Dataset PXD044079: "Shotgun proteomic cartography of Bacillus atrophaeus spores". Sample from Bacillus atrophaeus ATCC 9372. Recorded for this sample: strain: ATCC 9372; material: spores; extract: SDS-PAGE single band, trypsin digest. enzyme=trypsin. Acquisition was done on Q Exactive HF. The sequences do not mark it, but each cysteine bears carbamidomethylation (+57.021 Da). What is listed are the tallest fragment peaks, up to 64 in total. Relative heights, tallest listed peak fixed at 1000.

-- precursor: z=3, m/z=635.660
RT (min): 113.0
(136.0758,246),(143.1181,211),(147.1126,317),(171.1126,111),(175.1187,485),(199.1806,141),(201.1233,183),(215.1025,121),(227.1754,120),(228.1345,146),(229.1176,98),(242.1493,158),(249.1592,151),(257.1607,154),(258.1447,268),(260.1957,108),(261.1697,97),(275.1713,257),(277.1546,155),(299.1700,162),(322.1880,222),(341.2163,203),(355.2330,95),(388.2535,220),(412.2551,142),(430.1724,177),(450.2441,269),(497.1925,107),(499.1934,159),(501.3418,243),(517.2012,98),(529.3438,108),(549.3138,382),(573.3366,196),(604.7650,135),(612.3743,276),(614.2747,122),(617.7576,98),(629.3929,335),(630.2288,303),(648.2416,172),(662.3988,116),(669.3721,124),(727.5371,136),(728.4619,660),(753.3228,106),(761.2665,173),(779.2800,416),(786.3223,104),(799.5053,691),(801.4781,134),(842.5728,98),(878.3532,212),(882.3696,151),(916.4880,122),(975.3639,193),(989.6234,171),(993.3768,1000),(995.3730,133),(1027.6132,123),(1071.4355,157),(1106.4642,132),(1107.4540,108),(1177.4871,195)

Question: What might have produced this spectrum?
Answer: EYHSMMVDIAVQLIQK
Confidence in the match: 99%
Alternatives: none close

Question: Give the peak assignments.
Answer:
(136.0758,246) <imm Y>,(143.1181,211) <int(AV-CO)>,(147.1126,317) <y1>,(171.1126,111) <int(AV)>,(175.1187,485) <?>,(199.1806,141) <int(LI-CO)>,(201.1233,183) <int(DI-CO)>,(215.1025,121) <int(VD)>,(227.1754,120) <int(LI)>,(228.1345,146) <int(VQ)>,(229.1176,98) <int(DI)>,(242.1493,158) <int(QL)>,(249.1592,151) <?>,(257.1607,154) <y2-H2O>,(258.1447,268) <y2-NH3>,(260.1957,108) <?>,(261.1697,97) <?>,(275.1713,257) <y2>,(277.1546,155) <?>,(299.1700,162) <int(AVQ)>,(322.1880,222) <?>,(341.2163,203) <int(VQL)>,(355.2330,95) <int(QLI)>,(388.2535,220) <y3>,(412.2551,142) <int(IAVQ)>,(430.1724,177) <b3>,(450.2441,269) <?>,(497.1925,107) <b8(2+)>,(499.1934,159) <b4-H2O>,(501.3418,243) <y4>,(517.2012,98) <b4>,(529.3438,108) <?>,(549.3138,382) <?>,(573.3366,196) <?>,(604.7650,135) <?>,(612.3743,276) <y5-NH3>,(614.2747,122) <?>,(617.7576,98) <?>,(629.3929,335) <y5>,(630.2288,303) <b5-H2O>,(648.2416,172) <b5>,(662.3988,116) <?>,(669.3721,124) <?>,(727.5371,136) <?>,(728.4619,660) <y6>,(753.3228,106) <?>,(761.2665,173) <b6-H2O>,(779.2800,416) <b6>,(786.3223,104) <?>,(799.5053,691) <y7>,(801.4781,134) <?>,(842.5728,98) <?>,(878.3532,212) <b7>,(882.3696,151) <?>,(916.4880,122) <?>,(975.3639,193) <b8-H2O>,(989.6234,171) <?>,(993.3768,1000) <b8>,(995.3730,133) <?>,(1027.6132,123) <y9>,(1071.4355,157) <?>,(1106.4642,132) <b9>,(1107.4540,108) <?>,(1177.4871,195) <b10>

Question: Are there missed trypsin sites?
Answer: The peptide contains none.

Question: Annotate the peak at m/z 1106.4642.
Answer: For m/z 1106.4642, the assignment is b9: the first 9 residues (EYHSMMVDI), charge 1+.